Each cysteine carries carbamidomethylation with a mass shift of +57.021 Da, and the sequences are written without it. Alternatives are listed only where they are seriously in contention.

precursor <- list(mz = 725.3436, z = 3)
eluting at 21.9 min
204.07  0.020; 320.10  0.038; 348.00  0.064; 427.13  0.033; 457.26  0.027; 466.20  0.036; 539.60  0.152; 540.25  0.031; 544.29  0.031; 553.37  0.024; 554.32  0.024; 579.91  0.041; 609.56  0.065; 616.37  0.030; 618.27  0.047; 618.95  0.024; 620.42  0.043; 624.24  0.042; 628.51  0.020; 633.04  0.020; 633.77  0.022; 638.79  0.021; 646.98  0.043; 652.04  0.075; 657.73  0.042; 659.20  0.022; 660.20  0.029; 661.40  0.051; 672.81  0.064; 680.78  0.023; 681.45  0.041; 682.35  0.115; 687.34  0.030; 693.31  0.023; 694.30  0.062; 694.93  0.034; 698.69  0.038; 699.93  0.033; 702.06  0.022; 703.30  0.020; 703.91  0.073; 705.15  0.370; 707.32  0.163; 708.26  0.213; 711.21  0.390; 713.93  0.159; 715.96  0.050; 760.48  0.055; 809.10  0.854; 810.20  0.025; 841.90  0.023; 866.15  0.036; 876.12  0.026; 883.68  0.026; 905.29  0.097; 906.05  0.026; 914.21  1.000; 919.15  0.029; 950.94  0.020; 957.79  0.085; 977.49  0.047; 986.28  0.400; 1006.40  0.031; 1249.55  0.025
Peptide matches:
* (carb)-CGSPLPGQSGHQHAAQTGAAAK (0.40)
* something else (0.60)
Fragment annotation: b1 (204.07); a3 (320.10); b3 (348.00); b4-H2O (427.13); y17^3+ (539.60); b5-H2O (540.25); y13^2+ (624.24); y16^2+ (760.48); y17^2+ (809.10); y19-H2O^2+ or y19-NH3^2+ (905.29); y19^2+ (914.21); y20^2+ (957.79); y21^2+ (986.28); b12 (1249.55)

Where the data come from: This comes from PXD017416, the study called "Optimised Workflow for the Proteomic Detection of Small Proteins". Sampled organism(s): Bacillus subtilis subsp. subtilis str. 168. Cells sonicated; optional small-protein enrichment on 8.5 nm pore styrene-divinylbenzene resin; TCEP/iodoacetamide; digestion with trypsin, Lys-C or Arg-C (RapiGest in main experiment); C18 tips; nanoLC C18 20 cm; top20 CID on Orbitrap Elite or top10 HCD on Q Exactive. Experimental condition: strain: 168 trp+; material: cells; extract: Lys-C digest; method: LTQ Orbitrap Elite, CID. Proteins were digested with trypsin. How were the ions fragmented? By CID. Low-resolution MS/MS; allow 0.5 m/z on fragment masses.